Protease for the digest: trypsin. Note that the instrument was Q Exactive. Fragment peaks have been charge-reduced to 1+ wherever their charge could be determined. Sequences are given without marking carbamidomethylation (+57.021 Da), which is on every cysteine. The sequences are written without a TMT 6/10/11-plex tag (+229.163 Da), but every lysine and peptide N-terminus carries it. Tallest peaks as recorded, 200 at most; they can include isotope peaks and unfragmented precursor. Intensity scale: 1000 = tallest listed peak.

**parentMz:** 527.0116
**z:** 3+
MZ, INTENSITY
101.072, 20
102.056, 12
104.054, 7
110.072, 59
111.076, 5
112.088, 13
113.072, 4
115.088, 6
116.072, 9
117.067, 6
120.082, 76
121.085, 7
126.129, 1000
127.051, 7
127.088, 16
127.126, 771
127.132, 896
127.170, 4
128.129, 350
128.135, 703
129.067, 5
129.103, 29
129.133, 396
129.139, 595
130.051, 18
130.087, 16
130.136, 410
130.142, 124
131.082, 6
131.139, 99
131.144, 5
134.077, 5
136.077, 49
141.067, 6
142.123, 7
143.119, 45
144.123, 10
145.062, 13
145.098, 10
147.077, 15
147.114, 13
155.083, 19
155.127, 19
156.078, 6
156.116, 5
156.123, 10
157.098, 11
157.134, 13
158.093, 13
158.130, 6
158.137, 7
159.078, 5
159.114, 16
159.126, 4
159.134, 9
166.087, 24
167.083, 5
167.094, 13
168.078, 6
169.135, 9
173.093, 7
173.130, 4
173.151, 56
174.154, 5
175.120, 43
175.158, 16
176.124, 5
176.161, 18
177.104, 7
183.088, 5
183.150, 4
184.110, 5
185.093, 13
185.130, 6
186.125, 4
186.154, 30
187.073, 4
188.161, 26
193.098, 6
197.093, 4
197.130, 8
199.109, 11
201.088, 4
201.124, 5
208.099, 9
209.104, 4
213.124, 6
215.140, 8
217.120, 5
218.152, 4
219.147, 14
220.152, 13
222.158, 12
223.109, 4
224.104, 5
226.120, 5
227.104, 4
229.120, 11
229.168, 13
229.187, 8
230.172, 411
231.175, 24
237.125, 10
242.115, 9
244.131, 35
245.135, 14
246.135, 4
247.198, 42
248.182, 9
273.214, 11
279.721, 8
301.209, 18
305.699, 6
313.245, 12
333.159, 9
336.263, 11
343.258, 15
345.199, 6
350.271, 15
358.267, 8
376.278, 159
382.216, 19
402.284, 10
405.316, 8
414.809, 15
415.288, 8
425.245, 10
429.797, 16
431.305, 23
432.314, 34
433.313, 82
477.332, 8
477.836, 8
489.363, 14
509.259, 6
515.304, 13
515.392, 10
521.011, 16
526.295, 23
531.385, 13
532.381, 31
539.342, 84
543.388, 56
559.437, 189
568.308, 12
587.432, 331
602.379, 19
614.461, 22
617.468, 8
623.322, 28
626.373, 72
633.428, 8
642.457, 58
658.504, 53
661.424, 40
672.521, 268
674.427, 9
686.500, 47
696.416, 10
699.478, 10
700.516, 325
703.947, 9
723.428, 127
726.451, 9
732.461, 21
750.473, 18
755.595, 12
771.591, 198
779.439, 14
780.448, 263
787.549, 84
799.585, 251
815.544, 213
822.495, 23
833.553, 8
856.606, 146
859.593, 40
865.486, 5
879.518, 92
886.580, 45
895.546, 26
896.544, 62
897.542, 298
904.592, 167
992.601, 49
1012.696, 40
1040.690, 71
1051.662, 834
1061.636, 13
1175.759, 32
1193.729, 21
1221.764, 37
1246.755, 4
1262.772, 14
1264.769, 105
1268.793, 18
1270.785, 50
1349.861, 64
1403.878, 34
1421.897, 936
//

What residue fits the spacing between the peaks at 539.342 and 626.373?
The step is 87.031; serine (S) has residue mass 87.032 and matches it.

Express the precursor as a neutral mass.
From (m/z − 1.00728) × 3 we get 1578.013 Da.

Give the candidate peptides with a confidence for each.
KLVGPSYK - 99%

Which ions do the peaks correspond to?
tag reporter at 126.129; tag reporter at 127.132; tag reporter at 127.126; tag reporter at 128.135; tag reporter at 129.139; intact tag at 230.172; tag reporter at 130.136; tag reporter at 129.133; tag reporter at 128.129; b1 at 587.432; b2 at 700.516; a2 at 672.521; y5 at 780.448; b3 at 799.585; a3 at 771.591; a1 at 559.437; y1 at 376.278; b4 at 856.606; y4 at 723.428; tag reporter at 130.142; tag reporter at 131.139; y6 at 879.518; y2 at 539.342; y3 at 626.373; b6 at 1040.690; imm Y at 136.077; y7 at 992.601; a6 at 1012.696; intact tag M+1 at 231.175; y5-NH3^2+ at 382.216; b7^2+ at 602.379; p-H2O^3+ at 521.011; internal-GPS at 242.115; y1-H2O at 358.267; b5^2+ M+1 at 477.836; b5^2+ at 477.332; tag reporter at 131.144; internal-GPS-H2O at 224.104

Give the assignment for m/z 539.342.
m/z 539.342 is assigned as y2, that is, the last 2 residues (YK), charge 1+.

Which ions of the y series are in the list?
y1, y2, y3, y4, y5, y6 and y7.

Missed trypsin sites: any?
Yes: after K1 (1 in all).

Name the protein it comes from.
C-type cytochrome (H16_A3570, Q0K5U3), residues 43 to 50.